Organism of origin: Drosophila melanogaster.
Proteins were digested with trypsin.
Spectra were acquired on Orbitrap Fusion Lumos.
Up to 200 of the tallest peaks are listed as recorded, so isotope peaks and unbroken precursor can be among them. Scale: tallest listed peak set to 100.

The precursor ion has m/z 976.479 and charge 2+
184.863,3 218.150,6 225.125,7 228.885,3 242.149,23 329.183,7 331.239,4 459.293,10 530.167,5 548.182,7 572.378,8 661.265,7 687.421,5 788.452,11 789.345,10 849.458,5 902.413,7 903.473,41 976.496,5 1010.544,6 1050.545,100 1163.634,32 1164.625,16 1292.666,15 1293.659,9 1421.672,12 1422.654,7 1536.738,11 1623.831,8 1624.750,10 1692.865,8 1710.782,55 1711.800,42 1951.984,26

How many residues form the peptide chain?
The peptide has 17 residues.

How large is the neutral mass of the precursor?
M = (m/z − 1.00728) × 2 = 1950.943 Da.

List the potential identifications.
LQSSDEEIFDTDIQIAK
Assignment confidence: very strong
Next best: none

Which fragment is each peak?
218.150 y2, 331.239 y3, 459.293 y4, 572.378 y5, 788.452 y7, 903.473 y8, 1050.545 y9, 1163.634 y10, 1292.666 y11, 1536.738 y13, 1710.782 y15, 242.149 b2, 329.183 b3, 902.413 b8, 225.125 b2-NH3, 1293.659 y11 13C, 1711.800 y15 13C

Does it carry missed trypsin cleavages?
Zero missed sites.

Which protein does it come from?
GEO01111p1 (SkpA, O77430), residues 6 to 22.

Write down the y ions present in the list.
y2, y3, y4, y5, y7, y8, y9, y10, y11, y13 and y15.

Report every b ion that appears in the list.
b2, b3 and b8.